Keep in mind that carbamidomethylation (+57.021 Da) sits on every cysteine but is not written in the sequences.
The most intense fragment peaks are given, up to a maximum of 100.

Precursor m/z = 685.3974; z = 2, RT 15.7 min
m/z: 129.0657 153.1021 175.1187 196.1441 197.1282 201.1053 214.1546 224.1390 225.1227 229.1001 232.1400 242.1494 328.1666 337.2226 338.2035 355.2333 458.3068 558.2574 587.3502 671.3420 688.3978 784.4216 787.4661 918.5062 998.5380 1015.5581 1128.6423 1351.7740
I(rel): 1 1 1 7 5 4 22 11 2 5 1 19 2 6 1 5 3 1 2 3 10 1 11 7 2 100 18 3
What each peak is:
- y1, 175.12
- y2, 232.14
- y4, 458.31
- y5, 587.35
- y6, 688.40
- y7, 787.47
- y8, 918.51
- y9, 1015.56
- y10, 1128.64
- b2, 242.15
- b3, 355.23
- y9-NH3, 998.54
- b2-H2O, 224.14
- b2-NH3, 225.12
- b3-H2O, 337.22
- b3-NH3, 338.20
- a2, 214.15
- internal PM-CO, 201.11
- internal PM, 229.10
- internal PMV, 328.17
- internal PMVTE, 558.26
- internal PMVTEL, 671.34
Best match: QIIPMVTELIGR - 0.99
Molecular formula: C61H108N16O17S
Backbone bonds with an ion: 9 of 11
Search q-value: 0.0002
Order not fixed by the main ion series: Q1-I2

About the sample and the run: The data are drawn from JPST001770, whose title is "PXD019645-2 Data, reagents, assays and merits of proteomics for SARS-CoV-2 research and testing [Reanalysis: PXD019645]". Cleavage enzyme: trypsin. Acquisition was done on Orbitrap Fusion Lumos.